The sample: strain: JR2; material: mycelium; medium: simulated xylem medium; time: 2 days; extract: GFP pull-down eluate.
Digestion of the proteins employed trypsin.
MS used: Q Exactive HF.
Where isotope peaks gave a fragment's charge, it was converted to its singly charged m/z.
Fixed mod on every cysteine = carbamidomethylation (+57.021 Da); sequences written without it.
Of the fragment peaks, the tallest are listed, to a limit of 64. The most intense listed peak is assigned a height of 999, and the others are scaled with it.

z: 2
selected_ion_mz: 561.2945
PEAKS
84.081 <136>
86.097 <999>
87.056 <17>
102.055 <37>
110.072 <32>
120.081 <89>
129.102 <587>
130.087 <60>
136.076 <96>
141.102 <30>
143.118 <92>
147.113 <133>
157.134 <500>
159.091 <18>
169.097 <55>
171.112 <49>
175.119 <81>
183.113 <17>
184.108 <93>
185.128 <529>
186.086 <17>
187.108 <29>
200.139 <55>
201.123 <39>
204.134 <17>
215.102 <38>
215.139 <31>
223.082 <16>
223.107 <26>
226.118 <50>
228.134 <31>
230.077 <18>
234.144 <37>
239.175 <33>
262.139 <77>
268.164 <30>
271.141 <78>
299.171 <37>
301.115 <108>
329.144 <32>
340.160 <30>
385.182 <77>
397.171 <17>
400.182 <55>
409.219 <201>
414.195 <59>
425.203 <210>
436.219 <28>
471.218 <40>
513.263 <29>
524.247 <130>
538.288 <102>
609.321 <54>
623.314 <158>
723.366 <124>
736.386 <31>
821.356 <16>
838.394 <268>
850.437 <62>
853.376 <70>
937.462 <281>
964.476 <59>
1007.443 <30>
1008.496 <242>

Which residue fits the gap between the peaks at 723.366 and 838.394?
Gap of 115.028 observed, consistent with residue mass 115.027 for aspartate (D).

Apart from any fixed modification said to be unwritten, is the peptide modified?
Nope.

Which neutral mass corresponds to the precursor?
Computed: 1120.574 Da. Method: (m/z − 1.00728) × 2.

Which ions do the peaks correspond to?
147.113 is y1 +K | 262.139 is y2 +D | 425.203 is y3 +Y | 538.288 is y4 +L | 609.321 is y5 +A | 723.366 is y6 +N | 838.394 is y7 +D | 937.462 is y8 +V | 1008.496 is y9 +A | 185.128 is b2 +IA | 513.263 is b5 +VDN | 129.102 is y1-H2O | 130.087 is y1-NH3 | 157.134 is a2 | 143.118 is AV-CO internal | 171.112 is AV internal | 186.086 is NA internal | 187.108 is VD-CO internal | 215.102 is VD internal | 230.077 is DN internal | 299.171 is NAL internal | 301.115 is DNA internal | 329.144 is VDN internal | 400.182 is AVDN internal | 414.195 is DNAL internal | 84.081 is imm. K-NH3 | 86.097 is imm. L/I | 87.056 is imm. N | 136.076 is imm. Y

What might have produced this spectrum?
IAVDNALYDK - 99%

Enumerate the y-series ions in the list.
y1, y2, y3, y4, y5, y6, y7, y8 and y9.

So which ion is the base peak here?
It is imm. L/I at m/z 86.097: the immonium ion of leucine or isoleucine.

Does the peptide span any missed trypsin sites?
Missed sites: 0.